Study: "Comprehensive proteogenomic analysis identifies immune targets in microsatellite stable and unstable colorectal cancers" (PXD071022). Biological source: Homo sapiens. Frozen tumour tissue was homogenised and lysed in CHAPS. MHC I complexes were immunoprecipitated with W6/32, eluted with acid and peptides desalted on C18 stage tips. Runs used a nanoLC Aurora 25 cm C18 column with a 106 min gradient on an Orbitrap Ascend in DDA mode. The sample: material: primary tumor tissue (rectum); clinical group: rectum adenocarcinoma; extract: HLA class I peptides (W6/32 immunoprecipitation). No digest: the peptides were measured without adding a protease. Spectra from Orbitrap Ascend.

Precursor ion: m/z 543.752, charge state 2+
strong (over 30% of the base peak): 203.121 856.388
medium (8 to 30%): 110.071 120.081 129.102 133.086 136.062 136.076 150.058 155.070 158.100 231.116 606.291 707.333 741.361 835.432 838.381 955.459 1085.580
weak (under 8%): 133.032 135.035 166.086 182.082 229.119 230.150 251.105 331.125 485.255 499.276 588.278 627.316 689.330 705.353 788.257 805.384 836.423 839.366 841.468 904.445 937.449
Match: MVDNTKFTM
Match confidence: 99%
Mods: none
Theoretical neutral mass: 1085.4886 Da
Bonds covered: 7 of 8
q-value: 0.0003
Protein match: ER membrane protein complex subunit 8 (EMC8, O43402)
Species: Homo sapiens
Order not shown by the fragments: T5-K6
Fragment annotation: a2 203.121 | y7 856.388 | y8 955.459 | b2 231.116 | y6 741.361 | imm(F) 120.081 | y7-H2O 838.381 | y1 150.058 | y5 627.316 | y7-NH3 839.366 | y2 251.105 | int TK 230.150 | b8 937.449 | int DNT 331.125 | b6 689.330